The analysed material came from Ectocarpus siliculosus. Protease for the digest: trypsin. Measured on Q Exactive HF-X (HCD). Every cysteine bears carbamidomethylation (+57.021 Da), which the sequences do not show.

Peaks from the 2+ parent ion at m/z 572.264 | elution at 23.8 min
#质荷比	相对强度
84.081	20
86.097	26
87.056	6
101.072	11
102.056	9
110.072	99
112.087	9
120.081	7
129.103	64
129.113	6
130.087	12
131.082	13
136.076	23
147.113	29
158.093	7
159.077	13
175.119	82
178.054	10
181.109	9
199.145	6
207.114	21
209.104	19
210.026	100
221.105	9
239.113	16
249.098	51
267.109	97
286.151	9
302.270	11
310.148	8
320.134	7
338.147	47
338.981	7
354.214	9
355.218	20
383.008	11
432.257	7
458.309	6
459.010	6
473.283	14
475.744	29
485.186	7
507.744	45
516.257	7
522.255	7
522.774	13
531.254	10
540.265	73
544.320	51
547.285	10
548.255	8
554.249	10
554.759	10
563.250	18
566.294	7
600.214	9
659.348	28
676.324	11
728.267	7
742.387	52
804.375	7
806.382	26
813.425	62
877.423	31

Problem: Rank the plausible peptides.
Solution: [+42.0106]-SHAM[+15.9949]DAGIQR
Reliability: near certain, 99%

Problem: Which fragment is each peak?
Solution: 86.097: L/I immonium, 101.072: Q immonium, 102.056: a1, 110.072: H immonium, 112.087: R-NH3 immonium, 129.113: R immonium, 158.093: y1-NH3, 175.119: y1, 181.109: internal HA-CO, 209.104: internal HA, 239.113: a2, 249.098: b2-H2O, 267.109: b2, 286.151: y2-NH3, 310.148: a3, 320.134: b3-H2O, 338.147: b3, 473.283: y4, 475.744: y9-CH4SO^2, 485.186: b4, 507.744: y9^2, 540.265: parent-CH4SO^2, 544.320: y5, 600.214: b5, 659.348: y6, 728.267: b7, 742.387: y7-CH4SO, 806.382: y7, 813.425: y8-CH4SO, 877.423: y8

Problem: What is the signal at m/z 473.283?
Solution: You are looking at y4 at m/z 473.283, which corresponds to the last 4 residues (GIQR), charge 1+.

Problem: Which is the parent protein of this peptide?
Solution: Arf-GAP domain-containing protein (Esi_0018_0046, D7FNH5), residues 2 to 11.

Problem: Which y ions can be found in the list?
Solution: y1, y4, y5, y6, y7, y8 and y9.